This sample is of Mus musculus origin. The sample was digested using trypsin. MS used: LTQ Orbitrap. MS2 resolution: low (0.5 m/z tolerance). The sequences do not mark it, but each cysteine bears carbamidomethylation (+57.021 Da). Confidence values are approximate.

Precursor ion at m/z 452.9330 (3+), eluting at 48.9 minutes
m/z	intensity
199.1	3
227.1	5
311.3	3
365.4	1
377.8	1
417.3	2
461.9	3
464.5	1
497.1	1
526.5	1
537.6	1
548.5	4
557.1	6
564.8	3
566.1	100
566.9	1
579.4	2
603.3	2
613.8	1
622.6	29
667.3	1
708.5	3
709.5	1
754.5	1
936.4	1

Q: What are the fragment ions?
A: [(579.4, "y5"), (708.5, "y6"), (566.1, "y10(2+)"), (622.6, "y11(2+)"), (227.1, "b2"), (603.3, "b11(2+)"), (199.1, "a2"), (709.5, "y6 13C")]

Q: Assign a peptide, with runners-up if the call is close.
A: LLGHEVEDVVIK(+6)
P(correct): 99%

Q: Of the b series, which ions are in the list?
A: b2 and b11.

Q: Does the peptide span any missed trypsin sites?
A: No site was missed.

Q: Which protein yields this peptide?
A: Regulator of nonsense transcripts 1 (Upf1, Q9EPU0), residues 451 to 462.

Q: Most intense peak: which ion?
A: Identity of m/z 566.1: y10(2+) - the last 10 residues (GHEVEDVVIK), charge 2+.